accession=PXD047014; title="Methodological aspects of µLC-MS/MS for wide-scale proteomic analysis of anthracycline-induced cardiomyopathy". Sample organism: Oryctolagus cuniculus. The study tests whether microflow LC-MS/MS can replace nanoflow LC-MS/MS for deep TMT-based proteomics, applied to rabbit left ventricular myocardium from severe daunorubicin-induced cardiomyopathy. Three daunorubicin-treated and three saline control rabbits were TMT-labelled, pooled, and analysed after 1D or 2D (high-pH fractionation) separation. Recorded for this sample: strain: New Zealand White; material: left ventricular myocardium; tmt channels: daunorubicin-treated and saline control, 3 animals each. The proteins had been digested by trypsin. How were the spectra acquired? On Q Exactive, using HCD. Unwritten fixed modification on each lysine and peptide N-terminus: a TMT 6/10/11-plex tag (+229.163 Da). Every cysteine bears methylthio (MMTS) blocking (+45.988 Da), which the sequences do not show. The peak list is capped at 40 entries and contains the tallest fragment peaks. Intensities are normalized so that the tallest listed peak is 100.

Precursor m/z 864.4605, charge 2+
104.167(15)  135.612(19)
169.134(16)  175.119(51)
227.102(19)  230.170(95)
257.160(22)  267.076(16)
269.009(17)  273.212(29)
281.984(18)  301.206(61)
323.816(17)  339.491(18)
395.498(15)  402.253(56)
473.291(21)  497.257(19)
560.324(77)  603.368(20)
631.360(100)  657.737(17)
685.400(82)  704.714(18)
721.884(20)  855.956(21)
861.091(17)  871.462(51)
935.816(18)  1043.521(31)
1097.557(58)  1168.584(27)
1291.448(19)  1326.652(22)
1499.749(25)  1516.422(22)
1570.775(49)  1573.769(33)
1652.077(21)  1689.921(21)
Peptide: ATASAPEGEPVSQVR (prob. 98%)
Mods: only the fixed ones; Monoisotopic mass: 1726.9053 Da; Share of listed intensity explained: 62%; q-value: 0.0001; Organism: Oryctolagus cuniculus; Observed mass: 1726.906 Da
Labelled peaks:
mz,ion
631.360,b5+
230.170,cleaved tag
685.400,y6+
560.324,b4+
301.206,b1+
1097.557,y10+
402.253,b2+
175.119,y1+
871.462,y8+
1043.521,b9+
273.212,a1+
1168.584,y11+
257.160,y2-NH3+
473.291,b3+
603.368,a5+
227.102,internal PE